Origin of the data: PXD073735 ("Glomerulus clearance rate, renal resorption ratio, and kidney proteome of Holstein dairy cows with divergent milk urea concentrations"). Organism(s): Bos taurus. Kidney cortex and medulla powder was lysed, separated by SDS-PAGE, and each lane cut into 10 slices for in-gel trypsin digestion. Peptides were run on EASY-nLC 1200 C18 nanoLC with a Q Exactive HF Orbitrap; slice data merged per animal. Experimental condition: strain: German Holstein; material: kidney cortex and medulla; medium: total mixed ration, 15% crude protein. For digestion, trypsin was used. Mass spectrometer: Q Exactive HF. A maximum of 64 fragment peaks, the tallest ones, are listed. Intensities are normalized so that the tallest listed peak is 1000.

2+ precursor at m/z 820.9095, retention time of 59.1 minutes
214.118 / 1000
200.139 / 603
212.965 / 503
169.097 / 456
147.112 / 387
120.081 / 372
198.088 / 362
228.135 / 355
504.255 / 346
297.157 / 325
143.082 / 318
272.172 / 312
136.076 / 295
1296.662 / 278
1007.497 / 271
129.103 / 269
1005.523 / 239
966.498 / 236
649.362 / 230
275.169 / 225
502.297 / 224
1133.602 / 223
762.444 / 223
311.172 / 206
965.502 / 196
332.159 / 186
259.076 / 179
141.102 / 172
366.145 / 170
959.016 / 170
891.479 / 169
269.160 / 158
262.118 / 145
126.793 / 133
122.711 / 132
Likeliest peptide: AAAMYQNELFNLQK
Confidence in the match: 99%
Runners-up: none close
Modified residues: none
Calculated monoisotopic mass: 1639.8028 Da
Precursor mass error: +1.0 ppm
Share of listed intensity explained: 57%
Protein: IQ motif containing GTPase activating protein 2 (IQGAP2, A0AAA9TLU6)
Location: 344-357
Observed mass: 1639.804 Da
Stretches of unproven order: N11-L12
Fragment annotation:
* 147.112 = y1
* 275.169 = y2
* 502.297 = y4
* 649.362 = y5
* 762.444 = y6
* 891.479 = y7
* 1005.523 = y8
* 1133.602 = y9
* 1296.662 = y10
* 143.082 = b2
* 214.118 = b3
* 129.103 = y1-H2O
* 200.139 = internal-NL-CO
* 228.135 = internal-NL
* 262.118 = internal-FN
* 366.145 = internal-AMY
* 120.081 = Imm-F
* 136.076 = Imm-Y